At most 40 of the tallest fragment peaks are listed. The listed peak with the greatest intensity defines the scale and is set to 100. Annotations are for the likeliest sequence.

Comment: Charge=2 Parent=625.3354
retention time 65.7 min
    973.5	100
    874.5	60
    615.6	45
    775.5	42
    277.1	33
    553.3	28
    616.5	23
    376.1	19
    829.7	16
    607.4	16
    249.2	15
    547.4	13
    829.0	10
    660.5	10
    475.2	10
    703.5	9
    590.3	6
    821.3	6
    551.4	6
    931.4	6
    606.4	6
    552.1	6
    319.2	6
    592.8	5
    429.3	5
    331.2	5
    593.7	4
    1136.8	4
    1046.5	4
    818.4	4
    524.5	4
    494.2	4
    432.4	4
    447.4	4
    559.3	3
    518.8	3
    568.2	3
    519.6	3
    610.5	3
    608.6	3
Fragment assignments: y_3 +DGK at 319.2; y_4 +I at 432.4; y_5 +D at 547.4; y_6 +L at 660.5; y_7 +D at 775.5; y_8 +V at 874.5; y_9 +V at 973.5; y_10 +Y at 1136.8; b_2 +IY at 277.1; b_3 +V at 376.1; b_4 +V at 475.2; b_5 +D at 590.3; b_6 +L at 703.5; b_7 +D at 818.4; b_8 +I at 931.4; b_9 +D at 1046.5; a_2 at 249.2; a_4 at 447.4
Peptide candidates:
#1 IYVVDLDIDGK | high, 99%
Mods: none; Calculated monoisotopic mass: 1248.6602 Da; Share of listed intensity explained: 63%; Cleavages seen: 9 of 10; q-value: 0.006; Protein match: Large ribosomal subunit protein bL25 (rplY, Q89YZ1); Residues: 62-72; Organism: Bacteroides thetaiotaomicron; Peptide ends: one end was not made by the enzyme

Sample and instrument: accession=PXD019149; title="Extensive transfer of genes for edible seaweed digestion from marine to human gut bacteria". The sample analysed here came from Bacteroides thetaiotaomicron. Bacteroides thetaiotaomicron strain 3731 was grown on seaweed-derived carrageenan or galactose as the sole carbon source, in triplicate. Soluble, secreted and membrane proteomes were enriched and analysed by LC-MS/MS to find proteins used in seaweed polysaccharide degradation. Sample details: strain: 3731. Protease for the digest: trypsin. Mass spectrometer LTQ Orbitrap Classic, fragmentation CID. MS2 resolution: low (0.5 m/z tolerance).